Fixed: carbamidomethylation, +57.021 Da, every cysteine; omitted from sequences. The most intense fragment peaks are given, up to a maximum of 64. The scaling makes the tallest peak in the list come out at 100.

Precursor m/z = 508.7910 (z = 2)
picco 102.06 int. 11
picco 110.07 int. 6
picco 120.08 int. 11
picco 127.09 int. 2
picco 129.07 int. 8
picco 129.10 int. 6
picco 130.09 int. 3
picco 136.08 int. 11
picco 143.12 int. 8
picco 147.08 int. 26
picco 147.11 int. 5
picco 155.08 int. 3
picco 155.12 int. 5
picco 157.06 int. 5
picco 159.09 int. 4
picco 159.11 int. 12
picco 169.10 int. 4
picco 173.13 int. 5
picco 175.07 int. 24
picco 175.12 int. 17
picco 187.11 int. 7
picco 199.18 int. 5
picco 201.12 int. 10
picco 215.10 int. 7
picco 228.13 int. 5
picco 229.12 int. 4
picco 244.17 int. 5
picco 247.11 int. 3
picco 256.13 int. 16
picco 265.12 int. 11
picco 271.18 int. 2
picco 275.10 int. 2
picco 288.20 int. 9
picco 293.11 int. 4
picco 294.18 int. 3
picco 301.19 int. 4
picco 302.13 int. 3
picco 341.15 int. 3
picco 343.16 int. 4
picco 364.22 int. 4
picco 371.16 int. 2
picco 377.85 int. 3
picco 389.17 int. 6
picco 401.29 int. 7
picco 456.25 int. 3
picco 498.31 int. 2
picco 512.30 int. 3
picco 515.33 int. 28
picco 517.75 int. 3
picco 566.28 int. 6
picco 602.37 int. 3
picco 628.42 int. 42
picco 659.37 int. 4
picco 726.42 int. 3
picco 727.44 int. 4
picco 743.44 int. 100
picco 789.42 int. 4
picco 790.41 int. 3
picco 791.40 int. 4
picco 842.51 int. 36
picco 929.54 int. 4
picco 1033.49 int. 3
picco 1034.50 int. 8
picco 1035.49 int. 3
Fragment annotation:
| m/z | ion |
|---|---|
| 175.12 | y1 |
| 288.20 | y2 |
| 401.29 | y3 |
| 515.33 | y4 |
| 628.42 | y5 |
| 743.44 | y6 |
| 842.51 | y7 |
| 929.54 | y8 |
| 175.07 | b2 |
| 389.17 | b4 |
| 271.18 | y2-17 |
| 498.31 | y4-17 |
| 726.42 | y6-17 |
| 157.06 | b2-18 |
| 256.13 | b3-18 |
| 371.16 | b4-18 |
| 147.08 | a2 |
| 159.11 | int. SV-28 |
| 169.10 | int. SV-18 |
| 187.11 | int. SV |
| 201.12 | int. DL-28 |
| 215.10 | int. VD |
| 228.13 | int. LN |
| 229.12 | int. DL |
| 302.13 | int. SVD |
| 343.16 | int. DLN |
| 456.25 | int. DLNL |
Shortlist:
- SSVDLNLLR - 99%
Molecular formula: C43H77N13O15 | Precursor error: +1.2 ppm | Matched intensity: 68% | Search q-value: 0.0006 | Source protein: Transferrin receptor protein 1 (TFRC, Q90997) | Position in protein: 740-748 | Organism: Gallus gallus | Precursor neutral mass: 1015.567 Da | Residues whose order the peaks leave open: none

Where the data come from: Proteins were proteolysed with trypsin. Instrument: Q Exactive, HCD.